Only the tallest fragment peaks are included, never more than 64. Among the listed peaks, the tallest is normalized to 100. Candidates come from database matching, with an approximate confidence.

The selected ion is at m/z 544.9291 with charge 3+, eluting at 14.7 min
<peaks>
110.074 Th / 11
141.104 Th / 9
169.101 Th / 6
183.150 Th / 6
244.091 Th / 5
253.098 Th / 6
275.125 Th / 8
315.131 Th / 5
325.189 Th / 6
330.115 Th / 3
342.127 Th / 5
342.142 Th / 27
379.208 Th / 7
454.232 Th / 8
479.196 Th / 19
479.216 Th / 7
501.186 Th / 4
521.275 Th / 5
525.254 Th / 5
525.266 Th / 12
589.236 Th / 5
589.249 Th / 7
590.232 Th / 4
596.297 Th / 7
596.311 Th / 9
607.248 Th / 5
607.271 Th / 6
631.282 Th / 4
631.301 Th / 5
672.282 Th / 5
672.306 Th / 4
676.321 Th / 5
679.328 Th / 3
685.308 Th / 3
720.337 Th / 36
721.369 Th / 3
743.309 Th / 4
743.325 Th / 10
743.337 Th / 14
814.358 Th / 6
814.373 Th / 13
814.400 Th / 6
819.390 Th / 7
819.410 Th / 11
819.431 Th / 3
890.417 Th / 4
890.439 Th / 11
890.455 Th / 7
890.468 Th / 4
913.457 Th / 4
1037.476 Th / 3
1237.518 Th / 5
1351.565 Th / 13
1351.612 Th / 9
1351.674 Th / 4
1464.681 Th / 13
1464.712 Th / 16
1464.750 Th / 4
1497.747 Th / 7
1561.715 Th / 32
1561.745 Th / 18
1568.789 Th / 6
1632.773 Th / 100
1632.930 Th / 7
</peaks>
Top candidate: APLNEAM(ox)AVLQHHDA
Confidence: 99%
Mass error: -4.4 ppm
Intensity explained: 57%
Protein match: Lysosomal alpha-mannosidase (MAN2B1, O00754)
Protein positions: 434-448
Taxon: Homo sapiens
Residues the ladder does not order: N4-E5, H13-A15
Annotated peaks: immonium H at 110.074 | a(2) at 141.104 | int(NEA) at 315.131 | y(3) at 342.142 | int(LQH) at 379.208 | y(4) at 479.196 | b(5) at 525.266 | y(5)-H2O at 589.249 | y(5)-NH3 at 590.232 | b(6) at 596.297 | y(5) at 607.248 | y(6) at 720.337 | b(7) at 743.337 | b(8) at 814.373 | y(7) at 819.410 | y(8) at 890.455 | b(9) at 913.457 | y(9) at 1037.476 | y(12) at 1351.612 | y(13) at 1464.681 | y(14)-CH4SO at 1497.747 | y(14) at 1561.745 | parent at 1632.773

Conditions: The sample was prepared from Homo sapiens. Enzyme field: none; sample not digested. MS used: TripleTOF 5600.